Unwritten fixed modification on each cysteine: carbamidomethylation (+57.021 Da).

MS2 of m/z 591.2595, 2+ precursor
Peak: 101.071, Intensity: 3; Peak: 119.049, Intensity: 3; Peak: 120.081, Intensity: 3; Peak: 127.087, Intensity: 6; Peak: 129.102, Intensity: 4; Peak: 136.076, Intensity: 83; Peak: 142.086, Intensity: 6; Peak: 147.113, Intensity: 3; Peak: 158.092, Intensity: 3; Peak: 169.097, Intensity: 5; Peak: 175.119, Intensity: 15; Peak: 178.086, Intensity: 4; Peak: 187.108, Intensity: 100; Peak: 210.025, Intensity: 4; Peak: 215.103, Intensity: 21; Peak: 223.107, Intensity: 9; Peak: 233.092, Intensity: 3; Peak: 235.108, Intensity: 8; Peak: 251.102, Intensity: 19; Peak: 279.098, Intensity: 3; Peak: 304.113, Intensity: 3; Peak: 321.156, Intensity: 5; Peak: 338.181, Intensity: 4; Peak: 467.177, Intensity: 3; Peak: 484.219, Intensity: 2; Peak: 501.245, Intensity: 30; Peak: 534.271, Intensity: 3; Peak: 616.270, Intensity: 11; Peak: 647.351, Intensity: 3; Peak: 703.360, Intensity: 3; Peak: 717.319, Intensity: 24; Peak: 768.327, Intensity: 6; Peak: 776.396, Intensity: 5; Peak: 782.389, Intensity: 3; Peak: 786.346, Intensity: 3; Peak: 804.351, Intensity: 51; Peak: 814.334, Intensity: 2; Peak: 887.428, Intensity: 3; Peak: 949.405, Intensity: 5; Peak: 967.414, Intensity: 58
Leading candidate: DVYSTDYYR (confidence 99%)
Elemental formula: C53H72N12O19
Error: +0.7 ppm
Bond coverage: 7 of 8
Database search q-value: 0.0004
Precursor neutral mass: 1180.504 Da
Residues whose order the peaks leave open: D1-V2
Ion assignments:
Peak: 101.071, Intensity: 3 (none); Peak: 119.049, Intensity: 3 (none); Peak: 120.081, Intensity: 3 (none); Peak: 127.087, Intensity: 6 (none); Peak: 129.102, Intensity: 4 (none); Peak: 136.076, Intensity: 83 (Imm-Y); Peak: 142.086, Intensity: 6 (none); Peak: 147.113, Intensity: 3 (none); Peak: 158.092, Intensity: 3 (y1-NH3); Peak: 169.097, Intensity: 5 (none); Peak: 175.119, Intensity: 15 (y1); Peak: 178.086, Intensity: 4 (none); Peak: 187.108, Intensity: 100 (a2); Peak: 210.025, Intensity: 4 (none); Peak: 215.103, Intensity: 21 (b2); Peak: 223.107, Intensity: 9 (YS-CO internal); Peak: 233.092, Intensity: 3 (YS-H2O internal); Peak: 235.108, Intensity: 8 (none); Peak: 251.102, Intensity: 19 (YS internal); Peak: 279.098, Intensity: 3 (DY internal); Peak: 304.113, Intensity: 3 (STD internal); Peak: 321.156, Intensity: 5 (y2-NH3); Peak: 338.181, Intensity: 4 (y2); Peak: 467.177, Intensity: 3 (YSTD internal); Peak: 484.219, Intensity: 2 (none); Peak: 501.245, Intensity: 30 (y3); Peak: 534.271, Intensity: 3 (none); Peak: 616.270, Intensity: 11 (y4); Peak: 647.351, Intensity: 3 (none); Peak: 703.360, Intensity: 3 (none); Peak: 717.319, Intensity: 24 (y5); Peak: 768.327, Intensity: 6 (none); Peak: 776.396, Intensity: 5 (none); Peak: 782.389, Intensity: 3 (none); Peak: 786.346, Intensity: 3 (y6-H2O); Peak: 804.351, Intensity: 51 (y6); Peak: 814.334, Intensity: 2 (none); Peak: 887.428, Intensity: 3 (none); Peak: 949.405, Intensity: 5 (y7-H2O); Peak: 967.414, Intensity: 58 (y7)

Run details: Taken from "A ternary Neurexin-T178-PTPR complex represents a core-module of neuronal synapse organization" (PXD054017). Organisms in this study: Mus musculus and Rattus norvegicus. The sample was digested using trypsin.